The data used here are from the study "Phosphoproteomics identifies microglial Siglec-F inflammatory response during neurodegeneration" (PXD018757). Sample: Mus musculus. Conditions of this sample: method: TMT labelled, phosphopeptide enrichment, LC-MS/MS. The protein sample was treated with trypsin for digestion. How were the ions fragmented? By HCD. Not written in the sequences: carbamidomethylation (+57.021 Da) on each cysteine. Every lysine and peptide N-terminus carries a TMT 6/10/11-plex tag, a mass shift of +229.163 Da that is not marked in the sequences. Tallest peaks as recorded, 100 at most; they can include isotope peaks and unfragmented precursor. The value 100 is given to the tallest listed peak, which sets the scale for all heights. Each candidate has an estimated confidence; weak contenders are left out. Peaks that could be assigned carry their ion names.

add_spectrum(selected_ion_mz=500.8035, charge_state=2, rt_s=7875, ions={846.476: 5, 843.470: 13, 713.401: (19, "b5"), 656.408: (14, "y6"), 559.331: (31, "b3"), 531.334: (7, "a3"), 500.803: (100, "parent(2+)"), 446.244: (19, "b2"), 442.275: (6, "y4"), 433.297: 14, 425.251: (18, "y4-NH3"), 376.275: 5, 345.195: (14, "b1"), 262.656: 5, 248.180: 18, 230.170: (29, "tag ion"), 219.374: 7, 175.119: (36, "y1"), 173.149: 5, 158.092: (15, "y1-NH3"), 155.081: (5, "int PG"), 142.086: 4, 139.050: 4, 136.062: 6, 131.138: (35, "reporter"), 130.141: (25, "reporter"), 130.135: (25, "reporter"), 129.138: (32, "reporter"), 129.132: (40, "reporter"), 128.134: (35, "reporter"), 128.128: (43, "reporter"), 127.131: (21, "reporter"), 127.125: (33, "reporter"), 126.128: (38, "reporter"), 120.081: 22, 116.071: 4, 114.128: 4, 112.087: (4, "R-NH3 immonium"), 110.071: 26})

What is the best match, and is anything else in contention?
1) DTLPGLR [secure, 99%]

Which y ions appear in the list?
y1, y4 and y6.

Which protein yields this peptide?
Dynamin-1 (Dnm1, P39053), residues 291 to 297.

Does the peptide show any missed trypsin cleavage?
Count: 0.

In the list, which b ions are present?
b1, b2, b3 and b5.